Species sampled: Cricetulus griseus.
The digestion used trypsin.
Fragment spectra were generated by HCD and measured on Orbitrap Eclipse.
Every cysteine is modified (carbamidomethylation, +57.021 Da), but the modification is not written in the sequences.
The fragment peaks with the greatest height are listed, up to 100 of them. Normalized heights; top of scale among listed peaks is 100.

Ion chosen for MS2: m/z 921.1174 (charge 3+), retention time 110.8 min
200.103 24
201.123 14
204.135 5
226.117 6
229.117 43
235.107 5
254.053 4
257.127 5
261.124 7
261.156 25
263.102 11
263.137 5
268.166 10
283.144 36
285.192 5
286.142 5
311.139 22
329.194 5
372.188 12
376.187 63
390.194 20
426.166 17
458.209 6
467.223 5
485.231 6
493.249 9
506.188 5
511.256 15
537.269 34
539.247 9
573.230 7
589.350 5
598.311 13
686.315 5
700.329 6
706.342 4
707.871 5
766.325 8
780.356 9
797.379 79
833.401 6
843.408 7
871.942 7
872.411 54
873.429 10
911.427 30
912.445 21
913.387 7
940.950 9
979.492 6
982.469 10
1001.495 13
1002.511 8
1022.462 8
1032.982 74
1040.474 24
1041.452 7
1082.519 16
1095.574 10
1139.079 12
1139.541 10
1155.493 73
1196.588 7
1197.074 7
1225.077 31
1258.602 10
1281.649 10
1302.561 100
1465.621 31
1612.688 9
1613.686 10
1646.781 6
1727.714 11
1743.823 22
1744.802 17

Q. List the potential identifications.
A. GAALGDLVPSHPPGFSPCPAEDLFPGR
Reliability: 99%

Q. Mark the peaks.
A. 1032.982 (y19++); 872.411 (y16++); 1225.077 (y23++); 200.103 (b3); 1743.823 (y16); 1082.519 (y20++); 598.311 (b7); 1001.495 (y9); 1139.079 (y21++); 1281.649 (y24++); 1258.602 (y11); 940.950 (y17++); 1196.588 (y22++); 833.401 (y7); 1646.781 (y15); 485.231 (b6); 329.194 (y3); 286.142 (internal LGD); 467.223 (b6-H2O); 589.350 (y5)
Another precursor seems to contribute: IDFYFDENPYFENK (2+, m/z 920.90): 229.117 (b2); 261.156 (y2); 376.187 (b3); 537.269 (y4); 539.247 (b4); 700.329 (y5); 911.427 (y7); 1040.474 (y8); 1155.493 (y9); 1302.561 (y10); 1465.621 (y11)